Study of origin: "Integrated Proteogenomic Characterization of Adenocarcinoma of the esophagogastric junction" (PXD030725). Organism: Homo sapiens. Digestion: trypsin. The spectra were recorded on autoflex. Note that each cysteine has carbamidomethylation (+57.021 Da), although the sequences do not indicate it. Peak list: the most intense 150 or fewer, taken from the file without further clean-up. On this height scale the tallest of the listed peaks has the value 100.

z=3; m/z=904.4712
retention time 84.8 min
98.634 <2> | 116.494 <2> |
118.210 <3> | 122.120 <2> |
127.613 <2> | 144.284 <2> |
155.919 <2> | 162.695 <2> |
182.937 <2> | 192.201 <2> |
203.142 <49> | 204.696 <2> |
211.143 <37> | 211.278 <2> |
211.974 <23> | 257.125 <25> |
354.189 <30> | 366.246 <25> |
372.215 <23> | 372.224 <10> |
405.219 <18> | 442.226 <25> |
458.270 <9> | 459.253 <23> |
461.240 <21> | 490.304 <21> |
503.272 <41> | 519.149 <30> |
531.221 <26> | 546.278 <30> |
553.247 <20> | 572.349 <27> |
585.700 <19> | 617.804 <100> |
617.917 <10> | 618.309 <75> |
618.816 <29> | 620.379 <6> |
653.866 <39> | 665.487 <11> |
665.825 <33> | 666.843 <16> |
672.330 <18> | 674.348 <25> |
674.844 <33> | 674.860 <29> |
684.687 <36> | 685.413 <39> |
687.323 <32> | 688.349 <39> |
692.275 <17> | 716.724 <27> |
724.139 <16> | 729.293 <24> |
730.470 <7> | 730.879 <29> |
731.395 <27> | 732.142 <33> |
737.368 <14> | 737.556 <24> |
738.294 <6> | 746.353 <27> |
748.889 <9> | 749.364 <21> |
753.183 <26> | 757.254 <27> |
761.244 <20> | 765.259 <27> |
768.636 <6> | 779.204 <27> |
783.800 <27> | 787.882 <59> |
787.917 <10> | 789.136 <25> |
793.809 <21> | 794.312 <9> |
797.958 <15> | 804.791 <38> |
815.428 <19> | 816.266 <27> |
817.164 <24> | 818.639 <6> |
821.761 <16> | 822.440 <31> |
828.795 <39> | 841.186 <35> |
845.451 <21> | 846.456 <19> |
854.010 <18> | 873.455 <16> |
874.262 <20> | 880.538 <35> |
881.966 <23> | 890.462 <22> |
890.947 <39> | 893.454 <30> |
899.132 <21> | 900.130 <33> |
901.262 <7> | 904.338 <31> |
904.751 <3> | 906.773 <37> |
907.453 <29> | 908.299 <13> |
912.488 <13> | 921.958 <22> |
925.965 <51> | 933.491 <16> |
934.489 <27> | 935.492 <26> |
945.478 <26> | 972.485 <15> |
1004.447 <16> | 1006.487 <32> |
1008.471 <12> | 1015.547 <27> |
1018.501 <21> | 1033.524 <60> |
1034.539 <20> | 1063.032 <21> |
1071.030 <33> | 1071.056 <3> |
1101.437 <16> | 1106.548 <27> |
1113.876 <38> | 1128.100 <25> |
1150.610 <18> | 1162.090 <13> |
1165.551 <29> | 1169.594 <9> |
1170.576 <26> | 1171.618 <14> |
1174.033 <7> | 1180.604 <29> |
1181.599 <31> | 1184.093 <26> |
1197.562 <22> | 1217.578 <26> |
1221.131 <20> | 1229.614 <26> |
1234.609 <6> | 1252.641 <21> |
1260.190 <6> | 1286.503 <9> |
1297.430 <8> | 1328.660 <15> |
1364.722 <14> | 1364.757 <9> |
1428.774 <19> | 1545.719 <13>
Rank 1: NNPVHTLTEVELLAFTSCLLSQPK
P(correct): 98%
Elemental formula: C120H195N31O38S | Mass error: -3.0 ppm | Protein match: Tetratricopeptide repeat protein 27 (TTC27, Q6P3X3) | Precursor neutral mass: 2710.392 Da | Residues whose order the peaks leave open: N1-E9, V10-E11, Q22-K24
Peaks accounted for:
372.22 y(3)
442.23 y(4)-NH3
459.25 y(4)
572.35 y(5)
617.80 b(11)(2+)
618.31 b(11)(2+) 13C
618.82 b(11)(2+) 13C2
665.83 b(12)-NH3(2+)
674.35 b(12)(2+)
674.84 b(12)(2+) 13C
685.41 y(6)
730.88 b(13)(2+)
845.45 y(7)
846.46 y(7) 13C
881.97 b(16)-NH3(2+)
890.46 b(16)(2+)
1006.49 b(9)
1033.52 y(9)
1162.09 b(21)-NH3(2+)
1170.58 b(21)(2+)
1180.60 y(10)
1181.60 y(10) 13C
1217.58 b(11)-NH3
1234.61 b(11)
1364.72 y(12)